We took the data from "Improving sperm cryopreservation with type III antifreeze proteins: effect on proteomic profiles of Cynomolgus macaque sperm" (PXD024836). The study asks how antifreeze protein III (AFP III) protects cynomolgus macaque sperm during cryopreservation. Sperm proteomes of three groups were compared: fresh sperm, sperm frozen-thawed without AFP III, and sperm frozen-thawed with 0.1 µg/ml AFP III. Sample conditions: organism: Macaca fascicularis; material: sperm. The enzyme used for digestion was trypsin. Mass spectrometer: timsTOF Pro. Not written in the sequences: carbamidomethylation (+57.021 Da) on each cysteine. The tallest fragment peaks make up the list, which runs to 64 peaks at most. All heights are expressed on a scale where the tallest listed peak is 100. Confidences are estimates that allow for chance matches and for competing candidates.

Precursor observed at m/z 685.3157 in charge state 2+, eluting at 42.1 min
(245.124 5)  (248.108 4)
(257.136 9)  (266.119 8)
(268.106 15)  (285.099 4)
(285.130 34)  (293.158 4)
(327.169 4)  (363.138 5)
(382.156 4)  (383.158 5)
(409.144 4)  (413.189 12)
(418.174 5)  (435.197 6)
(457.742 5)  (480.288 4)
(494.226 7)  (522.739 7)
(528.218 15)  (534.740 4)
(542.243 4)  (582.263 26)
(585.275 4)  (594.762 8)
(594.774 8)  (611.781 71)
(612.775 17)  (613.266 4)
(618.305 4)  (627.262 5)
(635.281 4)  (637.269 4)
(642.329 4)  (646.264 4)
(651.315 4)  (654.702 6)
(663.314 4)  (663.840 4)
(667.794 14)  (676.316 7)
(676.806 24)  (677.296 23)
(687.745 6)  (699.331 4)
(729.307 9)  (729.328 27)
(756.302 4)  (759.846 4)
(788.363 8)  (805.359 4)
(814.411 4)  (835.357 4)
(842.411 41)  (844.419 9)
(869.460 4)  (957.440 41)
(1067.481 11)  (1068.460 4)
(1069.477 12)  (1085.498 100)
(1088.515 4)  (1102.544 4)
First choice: FHQDLFFMER
Match confidence: firm, 99%
Calculated mass: 1368.6285 Da
Error: -8.5 ppm
Intensity explained: 61%
Backbone bonds with an ion: 7 of 9
Precursor neutral mass: 1368.617 Da
Residues whose order the peaks leave open: M8-R10
Annotated peaks: y3 = 435.197, y4 = 582.263, y5 = 729.328, y6 = 842.411, y7 = 957.440, y8 = 1085.498, y9++ = 611.781, b2 = 285.130, b3 = 413.189, b4 = 528.218, b6 = 788.363, y3-NH3 = 418.174, y8-H2O = 1067.481, y8-NH3 = 1068.460, y8-NH3++ = 534.740, a2 = 257.136, precursor-H2O++ = 676.316, precursor-NH3++ = 676.806